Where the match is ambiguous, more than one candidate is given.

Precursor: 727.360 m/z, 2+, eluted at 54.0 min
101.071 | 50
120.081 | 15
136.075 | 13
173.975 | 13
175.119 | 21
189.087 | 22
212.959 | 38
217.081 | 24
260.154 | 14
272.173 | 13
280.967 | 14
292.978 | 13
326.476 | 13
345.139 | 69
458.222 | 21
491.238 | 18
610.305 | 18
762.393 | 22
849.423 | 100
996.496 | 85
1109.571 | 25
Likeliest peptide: SEQLFSSALC[+71.0371]AAR
Reliability: 0.99
PTMs: propionamide on C10; Matched intensity: 79%; Protein: Chronophin (PDXP, Q3ZBF9); Neutral mass: 1452.705 Da; Order not shown by the fragments: S1-E2, S7-L9, C10-A12
Ion assignments:
m/z 175.119: y1
m/z 491.238: y4
m/z 762.393: y7
m/z 849.423: y8
m/z 996.496: y9
m/z 1109.571: y10
m/z 217.081: b2
m/z 345.139: b3
m/z 458.222: b4
m/z 610.305: y11-H2O^2
m/z 189.087: a2
m/z 101.071: imm. Q
m/z 120.081: imm. F

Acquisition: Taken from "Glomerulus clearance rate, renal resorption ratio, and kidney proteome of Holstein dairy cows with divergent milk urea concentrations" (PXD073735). The sample derives from Bos taurus. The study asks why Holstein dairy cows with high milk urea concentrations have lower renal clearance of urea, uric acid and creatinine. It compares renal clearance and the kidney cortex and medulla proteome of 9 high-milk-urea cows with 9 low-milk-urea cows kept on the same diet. Recorded for this sample: strain: German Holstein; material: kidney cortex and medulla; medium: total mixed ration, 15% crude protein. Proteins were subjected to digestion with trypsin. Tandem mass spectra were obtained on Q Exactive HF.